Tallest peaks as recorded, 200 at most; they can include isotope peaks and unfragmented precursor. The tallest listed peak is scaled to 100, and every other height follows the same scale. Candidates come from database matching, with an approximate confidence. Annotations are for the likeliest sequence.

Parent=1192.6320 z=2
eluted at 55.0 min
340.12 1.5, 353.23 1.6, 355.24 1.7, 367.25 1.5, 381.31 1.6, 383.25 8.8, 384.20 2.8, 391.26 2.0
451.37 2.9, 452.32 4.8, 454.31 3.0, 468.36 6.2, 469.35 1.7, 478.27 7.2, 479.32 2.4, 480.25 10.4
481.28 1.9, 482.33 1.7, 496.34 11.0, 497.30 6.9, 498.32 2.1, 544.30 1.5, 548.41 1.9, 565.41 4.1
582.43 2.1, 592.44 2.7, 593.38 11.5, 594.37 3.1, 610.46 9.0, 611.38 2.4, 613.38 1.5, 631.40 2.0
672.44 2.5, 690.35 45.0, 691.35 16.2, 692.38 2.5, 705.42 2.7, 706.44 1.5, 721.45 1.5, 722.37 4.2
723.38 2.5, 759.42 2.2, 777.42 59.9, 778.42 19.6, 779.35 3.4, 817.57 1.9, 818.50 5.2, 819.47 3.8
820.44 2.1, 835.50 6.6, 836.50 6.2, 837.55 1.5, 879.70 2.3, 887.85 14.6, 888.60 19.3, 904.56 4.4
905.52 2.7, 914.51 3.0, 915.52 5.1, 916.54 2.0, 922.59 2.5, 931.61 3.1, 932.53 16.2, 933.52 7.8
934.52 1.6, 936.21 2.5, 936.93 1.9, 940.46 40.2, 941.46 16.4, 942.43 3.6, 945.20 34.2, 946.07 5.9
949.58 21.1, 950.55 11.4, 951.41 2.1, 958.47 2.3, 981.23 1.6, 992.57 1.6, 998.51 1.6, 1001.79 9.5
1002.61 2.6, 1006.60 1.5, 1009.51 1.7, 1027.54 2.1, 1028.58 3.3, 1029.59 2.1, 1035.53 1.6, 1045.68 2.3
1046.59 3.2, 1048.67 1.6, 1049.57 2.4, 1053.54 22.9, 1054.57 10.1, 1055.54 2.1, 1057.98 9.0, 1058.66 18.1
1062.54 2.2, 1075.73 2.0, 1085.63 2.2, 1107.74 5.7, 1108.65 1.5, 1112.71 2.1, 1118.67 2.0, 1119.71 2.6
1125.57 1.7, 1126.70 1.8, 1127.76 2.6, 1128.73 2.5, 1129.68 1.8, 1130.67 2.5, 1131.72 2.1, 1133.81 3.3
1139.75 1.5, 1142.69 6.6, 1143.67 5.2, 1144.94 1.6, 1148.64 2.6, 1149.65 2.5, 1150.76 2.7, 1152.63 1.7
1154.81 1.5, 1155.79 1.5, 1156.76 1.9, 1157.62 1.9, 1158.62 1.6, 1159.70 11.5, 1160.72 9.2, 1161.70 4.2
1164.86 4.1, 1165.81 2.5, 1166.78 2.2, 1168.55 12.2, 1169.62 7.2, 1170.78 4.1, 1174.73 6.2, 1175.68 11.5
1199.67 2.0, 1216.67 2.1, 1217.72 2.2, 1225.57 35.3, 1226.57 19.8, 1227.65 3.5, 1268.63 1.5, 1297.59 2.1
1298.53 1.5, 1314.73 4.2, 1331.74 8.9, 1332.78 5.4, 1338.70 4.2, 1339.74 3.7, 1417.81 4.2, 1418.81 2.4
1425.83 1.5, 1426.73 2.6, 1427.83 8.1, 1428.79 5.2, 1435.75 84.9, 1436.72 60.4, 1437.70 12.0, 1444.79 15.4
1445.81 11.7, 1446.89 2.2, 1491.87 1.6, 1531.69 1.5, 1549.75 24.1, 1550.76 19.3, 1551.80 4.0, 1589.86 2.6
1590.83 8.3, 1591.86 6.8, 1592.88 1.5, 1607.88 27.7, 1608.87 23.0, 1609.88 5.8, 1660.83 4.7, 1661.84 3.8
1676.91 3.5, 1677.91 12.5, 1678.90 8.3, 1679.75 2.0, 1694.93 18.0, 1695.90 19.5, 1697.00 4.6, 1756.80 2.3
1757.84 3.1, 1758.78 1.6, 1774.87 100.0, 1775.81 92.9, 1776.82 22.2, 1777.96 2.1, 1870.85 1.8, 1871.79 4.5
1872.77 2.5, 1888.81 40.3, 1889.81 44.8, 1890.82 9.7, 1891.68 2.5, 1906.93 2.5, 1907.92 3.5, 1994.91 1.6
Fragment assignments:
y16: 1774.87
y16 13C: 1775.81
y13: 1435.75
y13 13C: 1436.72
y7: 777.42
y6: 690.35
y17 13C: 1889.81
y17: 1888.81
y8: 940.46
y11: 1225.57
y17^2: 945.20
b15: 1607.88
y14: 1549.75
b15 13C: 1608.87
y9: 1053.54
b9: 949.58
y11 13C: 1226.57
y7 13C: 778.42
b16 13C: 1695.90
y14 13C: 1550.76
b16: 1694.93
y8 13C: 941.46
y6 13C: 691.35
b9-17: 932.53
b14: 1444.79
y16^2: 887.85
y15 or b16-17: 1677.91
y10: 1168.55
b14 13C: 1445.81
b6-17 or y5: 593.38
b11: 1159.70
b9 13C: 950.55
b5: 496.34
y9 13C: 1054.57
y18^2: 1001.79
b11 13C: 1160.72
y19^2: 1057.98
b6: 610.46
b13: 1331.74
b4: 383.25
b15-17: 1590.83
b14-17: 1427.83
b9-17 13C: 933.52
y10 13C: 1169.62
b15-17 13C: 1591.86
b11-17: 1142.69
b8: 835.50
a5: 468.36
b13 13C: 1332.78
b11-17 13C: 1143.67
b8-17: 818.50
b14-17 13C: 1428.79
y15-17: 1660.83
y13-18: 1417.81
y12: 1338.70
b13-17: 1314.73
y15-17 13C: 1661.84
y12 13C: 1339.74
b18 13C: 1907.92
b16-18: 1676.91
b10-18: 1028.58
b10: 1046.59
b9-18: 931.61
y16-17: 1757.84
b4 13C: 384.20
b6-18: 592.44
b14-18: 1426.73
b15-18: 1589.86
y6-18: 672.44
b18: 1906.93
b6 13C: 611.38
y13-18 13C: 1418.81
y16-18: 1756.80
y7-18: 759.42
b12: 1216.67
a6: 582.43
b12-17: 1199.67
y3: 391.26
y16-17 13C: 1758.78
Suggested sequence: GLVLINPQNPLGDIYSPDSLMK [confident, 99%]
Formula: C107H174N26O33S; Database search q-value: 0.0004; Measured neutral mass: 2383.249 Da

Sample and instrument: Fragment spectra were generated by CID and measured on Orbitrap Fusion ETD. Low-resolution MS/MS; allow 0.5 m/z on fragment masses. Material: synthetic peptides.